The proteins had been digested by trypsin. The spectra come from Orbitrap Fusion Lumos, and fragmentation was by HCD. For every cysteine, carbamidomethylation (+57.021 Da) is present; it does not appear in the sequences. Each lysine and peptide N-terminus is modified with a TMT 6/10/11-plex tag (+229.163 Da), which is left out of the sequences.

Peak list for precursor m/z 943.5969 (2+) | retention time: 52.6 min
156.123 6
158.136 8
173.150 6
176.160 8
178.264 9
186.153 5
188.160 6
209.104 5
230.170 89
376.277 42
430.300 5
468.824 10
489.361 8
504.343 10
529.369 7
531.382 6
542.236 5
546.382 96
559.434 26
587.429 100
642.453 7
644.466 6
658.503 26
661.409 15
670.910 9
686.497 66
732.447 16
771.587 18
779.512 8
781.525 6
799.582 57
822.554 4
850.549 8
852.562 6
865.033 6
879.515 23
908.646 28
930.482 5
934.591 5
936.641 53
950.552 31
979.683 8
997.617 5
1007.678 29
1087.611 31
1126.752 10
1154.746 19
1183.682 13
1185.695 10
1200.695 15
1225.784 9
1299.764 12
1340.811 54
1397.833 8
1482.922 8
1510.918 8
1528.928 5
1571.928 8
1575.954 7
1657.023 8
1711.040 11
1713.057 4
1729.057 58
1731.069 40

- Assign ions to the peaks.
  y1 +K at 376.277, y2 +L at 489.361, y3 +G at 546.382, y4 +D at 661.409, y5 +A at 732.447, y6 +F at 879.515, y7 +A at 950.552, y8 +H at 1087.611, y9 +I at 1200.695, y10 +V at 1299.764, b1 +K at 587.429, b2 +V at 686.497, b3 +I at 799.582, b4 +H at 936.641, b5 +A at 1007.678, b5^2 at 504.343, b6 +F at 1154.746, b7 +A at 1225.784, b8 +D at 1340.811, b8^2 at 670.910, b9 +G at 1397.833, b10 +L at 1510.918, a1 at 559.434, a2 at 658.503, a3 at 771.587, a4 at 908.646, a5 at 979.683, a6 at 1126.752, a10 at 1482.922, parent-18^2 at 934.591, internal HA at 209.104, tag ion at 230.170

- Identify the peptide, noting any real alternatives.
  KVIHAFADGLK
Certainty: 99%
Could also be: none

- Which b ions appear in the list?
  b1, b2, b3, b4, b5, b6, b7, b8, b9 and b10.

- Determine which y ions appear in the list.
  y1, y2, y3, y4, y5, y6, y7, y8, y9 and y10.

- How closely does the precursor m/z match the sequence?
  From the calculated m/z, 943.5952, an error of +1.8 ppm follows.

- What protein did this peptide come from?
  Olfactory receptor 52Z1-like protein (H671_3g10101, A0A061I7G5), residues 67 to 77 (other genes whose proteins hold it: 3).